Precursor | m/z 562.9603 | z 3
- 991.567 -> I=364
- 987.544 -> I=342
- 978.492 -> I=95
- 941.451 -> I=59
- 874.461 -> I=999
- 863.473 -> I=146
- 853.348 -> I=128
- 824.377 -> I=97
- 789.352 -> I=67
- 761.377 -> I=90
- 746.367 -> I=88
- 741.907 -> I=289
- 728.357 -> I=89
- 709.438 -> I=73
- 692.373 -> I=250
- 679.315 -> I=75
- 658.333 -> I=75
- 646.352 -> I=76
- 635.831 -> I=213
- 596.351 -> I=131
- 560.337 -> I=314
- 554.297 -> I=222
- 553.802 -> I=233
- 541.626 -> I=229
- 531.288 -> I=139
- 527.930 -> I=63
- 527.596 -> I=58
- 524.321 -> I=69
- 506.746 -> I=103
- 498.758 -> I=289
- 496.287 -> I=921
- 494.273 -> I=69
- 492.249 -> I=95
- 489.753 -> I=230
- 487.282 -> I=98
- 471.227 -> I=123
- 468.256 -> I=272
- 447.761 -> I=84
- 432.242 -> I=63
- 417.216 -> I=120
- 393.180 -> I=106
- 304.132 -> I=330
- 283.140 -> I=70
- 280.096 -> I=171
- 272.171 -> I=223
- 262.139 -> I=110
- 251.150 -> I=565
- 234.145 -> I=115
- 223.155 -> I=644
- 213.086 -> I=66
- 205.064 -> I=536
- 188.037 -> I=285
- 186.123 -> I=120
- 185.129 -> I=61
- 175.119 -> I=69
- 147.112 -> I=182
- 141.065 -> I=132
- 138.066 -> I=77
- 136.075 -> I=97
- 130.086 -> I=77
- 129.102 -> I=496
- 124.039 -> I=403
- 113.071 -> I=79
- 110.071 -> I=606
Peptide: GM(+15.99)VLC(+47.98)KPGQIKPHSK
ID confidence: 90%
Not ruled out: none
Molecular formula: C71H123N21O22S2
Share of listed intensity explained: 47%
Backbone bonds with an ion: 11 of 14
Order not fixed by the main ion series: G1-M2, G8-Q9, P12-H13
Assigned peaks:
- 991.567 -> I=364 y9
- 987.544 -> I=342 none
- 978.492 -> I=95 none
- 941.451 -> I=59 none
- 874.461 -> I=999 none
- 863.473 -> I=146 none
- 853.348 -> I=128 none
- 824.377 -> I=97 none
- 789.352 -> I=67 none
- 761.377 -> I=90 none
- 746.367 -> I=88 none
- 741.907 -> I=289 y13++
- 728.357 -> I=89 none
- 709.438 -> I=73 y6
- 692.373 -> I=250 y12++
- 679.315 -> I=75 none
- 658.333 -> I=75 none
- 646.352 -> I=76 none
- 635.831 -> I=213 y11++
- 596.351 -> I=131 y5
- 560.337 -> I=314 y10++
- 554.297 -> I=222 none
- 553.802 -> I=233 none
- 541.626 -> I=229 precursor-CH4SO+++
- 531.288 -> I=139 none
- 527.930 -> I=63 none
- 527.596 -> I=58 none
- 524.321 -> I=69 internal-PGQIK
- 506.746 -> I=103 none
- 498.758 -> I=289 none
- 496.287 -> I=921 y9++
- 494.273 -> I=69 none
- 492.249 -> I=95 internal-VLC(+47.98)K
- 489.753 -> I=230 none
- 487.282 -> I=98 y9-H2O++
- 471.227 -> I=123 none
- 468.256 -> I=272 y4
- 447.761 -> I=84 y8++
- 432.242 -> I=63 none
- 417.216 -> I=120 b4
- 393.180 -> I=106 internal-LC(+47.98)K
- 304.132 -> I=330 b3
- 283.140 -> I=70 internal-PGQ
- 280.096 -> I=171 none
- 272.171 -> I=223 none
- 262.139 -> I=110 none
- 251.150 -> I=565 none
- 234.145 -> I=115 y2
- 223.155 -> I=644 none
- 213.086 -> I=66 none
- 205.064 -> I=536 b2
- 188.037 -> I=285 none
- 186.123 -> I=120 none
- 185.129 -> I=61 none
- 175.119 -> I=69 none
- 147.112 -> I=182 y1
- 141.065 -> I=132 b2-CH4SO
- 138.066 -> I=77 none
- 136.075 -> I=97 none
- 130.086 -> I=77 y1-NH3
- 129.102 -> I=496 y1-H2O
- 124.039 -> I=403 none
- 113.071 -> I=79 none
- 110.071 -> I=606 immonium H

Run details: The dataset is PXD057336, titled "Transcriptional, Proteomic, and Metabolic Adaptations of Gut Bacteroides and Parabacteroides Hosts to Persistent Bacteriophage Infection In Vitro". The protein sample was treated with trypsin for digestion. Mass spectrometer Orbitrap Exploris 480, fragmentation HCD.